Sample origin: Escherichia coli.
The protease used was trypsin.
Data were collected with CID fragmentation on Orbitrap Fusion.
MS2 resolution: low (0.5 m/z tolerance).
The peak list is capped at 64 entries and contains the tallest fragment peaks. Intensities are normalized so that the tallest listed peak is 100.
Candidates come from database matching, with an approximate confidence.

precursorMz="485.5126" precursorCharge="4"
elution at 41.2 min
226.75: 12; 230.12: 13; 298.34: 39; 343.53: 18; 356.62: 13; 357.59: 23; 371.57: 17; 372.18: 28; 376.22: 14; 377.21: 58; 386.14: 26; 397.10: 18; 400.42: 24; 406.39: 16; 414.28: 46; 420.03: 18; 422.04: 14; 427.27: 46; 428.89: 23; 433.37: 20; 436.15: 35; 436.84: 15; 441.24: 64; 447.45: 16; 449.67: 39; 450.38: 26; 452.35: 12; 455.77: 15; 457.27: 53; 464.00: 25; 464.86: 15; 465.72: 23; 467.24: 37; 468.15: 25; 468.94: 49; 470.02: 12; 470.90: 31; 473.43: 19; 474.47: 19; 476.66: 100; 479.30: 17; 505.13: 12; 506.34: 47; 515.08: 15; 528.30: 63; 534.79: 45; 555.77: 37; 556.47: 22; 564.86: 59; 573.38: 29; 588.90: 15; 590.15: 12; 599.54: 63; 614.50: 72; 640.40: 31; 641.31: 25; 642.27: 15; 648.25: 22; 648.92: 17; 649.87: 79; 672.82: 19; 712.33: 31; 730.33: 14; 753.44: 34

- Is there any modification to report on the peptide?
  Yes, report a TMT 6/10/11-plex tag on the N-terminus.

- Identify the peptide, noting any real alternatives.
  [+229.1629]-LHDFEGTVVAITHDR
How sure: 99%
Could also be: none in contention

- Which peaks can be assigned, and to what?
  298.34 b3 2+, 406.39 y7 2+, 427.27 y3, 452.35 a2, 455.77 y8 2+, 506.34 y9 2+, 528.30 y4, 534.79 y10 2+, 564.86 b8 2+, 599.54 y11 2+, 614.50 b9 2+, 649.87 b10 2+, 672.82 y12 2+, 712.33 y6, 730.33 y13 2+

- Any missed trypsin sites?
  No missed cleavages.

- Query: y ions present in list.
  y3, y4, y6, y7, y8, y9, y10, y11, y12 and y13.

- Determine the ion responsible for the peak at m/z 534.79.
  The peak at m/z 534.79 belongs to y10 2+, i.e. the last 10 residues (GTVVAITHDR), charge 2+.

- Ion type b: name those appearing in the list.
  b3, b8, b9 and b10.